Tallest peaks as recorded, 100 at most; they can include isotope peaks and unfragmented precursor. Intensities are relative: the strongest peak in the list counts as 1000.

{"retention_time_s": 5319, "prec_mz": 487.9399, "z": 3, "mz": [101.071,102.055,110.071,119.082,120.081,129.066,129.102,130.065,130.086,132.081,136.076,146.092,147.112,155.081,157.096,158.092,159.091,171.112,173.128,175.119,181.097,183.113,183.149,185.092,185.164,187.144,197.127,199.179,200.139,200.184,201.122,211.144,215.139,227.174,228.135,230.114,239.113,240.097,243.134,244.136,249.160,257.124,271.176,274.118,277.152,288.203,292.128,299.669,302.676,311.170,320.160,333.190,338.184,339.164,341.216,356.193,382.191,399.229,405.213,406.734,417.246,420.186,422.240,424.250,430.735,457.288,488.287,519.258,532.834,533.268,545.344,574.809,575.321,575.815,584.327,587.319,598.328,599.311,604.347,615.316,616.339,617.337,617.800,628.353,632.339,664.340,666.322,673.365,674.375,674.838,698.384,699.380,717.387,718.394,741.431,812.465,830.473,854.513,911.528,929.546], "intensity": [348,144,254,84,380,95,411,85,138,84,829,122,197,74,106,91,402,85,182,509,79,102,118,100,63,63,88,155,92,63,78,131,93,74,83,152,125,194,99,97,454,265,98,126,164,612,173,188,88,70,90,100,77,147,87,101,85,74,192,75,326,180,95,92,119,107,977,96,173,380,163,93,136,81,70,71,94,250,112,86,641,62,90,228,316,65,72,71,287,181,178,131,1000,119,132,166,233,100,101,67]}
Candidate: LYQQVLTQAELR
P(correct): 0.99
Elemental formula: C65H108N18O20
Mass error: -0.6 ppm
Explained intensity: 52%
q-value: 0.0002
Residues the ladder does not order: L1-Y2, Q8-A9
Peak identities:
* 101.071 = imm(Q)
* 102.055 = imm(E)
* 136.076 = imm(Y)
* 158.092 = y1-NH3+
* 175.119 = y1+
* 187.144 = internal-LT-CO
* 197.127 = internal-LT-H2O
* 200.139 = internal-QV-CO
* 215.139 = internal-LT
* 228.135 = internal-QV
* 230.114 = internal-TQ
* 243.134 = internal-EL
* 249.160 = a2+
* 257.124 = internal-QQ
* 271.176 = y2-NH3+
* 277.152 = b2+
* 288.203 = y2+
* 292.128 = internal-YQ
* 299.669 = y5-H2O++
* 341.216 = internal-QVL
* 356.193 = internal-QQV
* 405.213 = b3+
* 406.734 = y7-H2O++
* 417.246 = y3+
* 420.186 = internal-YQQ
* 519.258 = internal-YQQV
* 533.268 = b4+
* 584.327 = y10-H2O++
* 598.328 = y5-H2O+
* 599.311 = y5-NH3+
* 604.347 = a5+
* 615.316 = b5-NH3+
* 616.339 = y5+
* 617.337 = y5+ iso1
* 632.339 = b5+
* 717.387 = y6+
* 718.394 = y6+ iso1
* 812.465 = y7-H2O+
* 830.473 = y7+
* 911.528 = y8-H2O+
* 929.546 = y8+

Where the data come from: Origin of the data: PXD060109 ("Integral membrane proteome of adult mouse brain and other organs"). Origin (species): Mus musculus. Digestion protease: trypsin.